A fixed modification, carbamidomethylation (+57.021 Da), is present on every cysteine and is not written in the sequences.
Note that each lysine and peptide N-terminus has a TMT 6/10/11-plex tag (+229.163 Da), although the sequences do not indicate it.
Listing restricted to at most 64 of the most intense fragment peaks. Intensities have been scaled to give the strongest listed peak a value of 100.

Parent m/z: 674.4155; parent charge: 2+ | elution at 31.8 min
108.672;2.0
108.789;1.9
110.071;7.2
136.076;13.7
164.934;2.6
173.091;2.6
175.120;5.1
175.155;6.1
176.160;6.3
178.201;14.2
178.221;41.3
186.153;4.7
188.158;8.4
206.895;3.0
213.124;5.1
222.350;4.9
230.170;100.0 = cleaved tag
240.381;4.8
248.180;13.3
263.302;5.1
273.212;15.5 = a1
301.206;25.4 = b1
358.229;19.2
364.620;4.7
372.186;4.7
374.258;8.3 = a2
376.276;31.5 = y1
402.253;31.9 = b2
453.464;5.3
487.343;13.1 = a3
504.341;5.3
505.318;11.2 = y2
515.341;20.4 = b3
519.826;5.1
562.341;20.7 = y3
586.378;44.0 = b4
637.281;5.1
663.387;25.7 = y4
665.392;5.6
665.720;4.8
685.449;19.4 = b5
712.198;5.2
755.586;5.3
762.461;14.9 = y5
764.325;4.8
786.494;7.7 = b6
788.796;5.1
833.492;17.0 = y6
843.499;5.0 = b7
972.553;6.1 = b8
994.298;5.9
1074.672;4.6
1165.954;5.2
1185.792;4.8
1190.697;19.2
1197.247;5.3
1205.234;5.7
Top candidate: ATIAVTGEK
Estimated probability: 0.99
Mods: only the fixed ones | Monoisotopic mass: 1346.8175 Da | Error: -0.8 ppm | Protein match: Myosin-1 (Myh1, Q5SX40) | Residues: 197-205 | Protein's organism: Mus musculus

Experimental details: Sample: Mus musculus. Recorded for this sample: run type: fraction series; material: soleus muscle. Proteolysis was carried out with trypsin. Note that the data were acquired on LTQ Orbitrap Elite with HCD fragmentation.